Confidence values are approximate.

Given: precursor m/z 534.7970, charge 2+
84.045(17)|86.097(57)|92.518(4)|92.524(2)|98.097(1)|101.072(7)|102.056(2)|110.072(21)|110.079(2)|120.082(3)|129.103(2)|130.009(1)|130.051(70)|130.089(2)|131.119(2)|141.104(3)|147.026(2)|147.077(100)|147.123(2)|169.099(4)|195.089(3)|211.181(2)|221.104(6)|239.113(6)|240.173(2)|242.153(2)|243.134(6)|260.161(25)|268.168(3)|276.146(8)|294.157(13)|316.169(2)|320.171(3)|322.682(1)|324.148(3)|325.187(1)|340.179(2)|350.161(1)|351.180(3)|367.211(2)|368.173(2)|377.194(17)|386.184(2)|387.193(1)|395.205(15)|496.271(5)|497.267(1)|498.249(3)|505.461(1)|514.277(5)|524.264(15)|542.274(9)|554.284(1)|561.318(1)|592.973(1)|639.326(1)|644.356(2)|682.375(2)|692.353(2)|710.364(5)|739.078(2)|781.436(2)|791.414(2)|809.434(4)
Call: ERKTFFLQ
How sure: toss-up
Next best: -
Observed mass: 1067.579 Da
What each peak is: 84.045 E-H2O immonium | 86.097 L/I immonium | 101.072 Q immonium | 102.056 a1 | 120.082 F immonium | 130.051 y1-NH3 | 147.077 y1 | 243.134 y2-NH3 | 260.161 y2 | 322.682 b5-H2O(2+) | 644.356 b5-H2O | 781.436 a6 | 791.414 b6-H2O | 809.434 b6

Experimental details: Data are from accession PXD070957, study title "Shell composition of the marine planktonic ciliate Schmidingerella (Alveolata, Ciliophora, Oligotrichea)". Proteins were cut into peptides with trypsin. The instrument was Q Exactive, and the fragmentation method was HCD.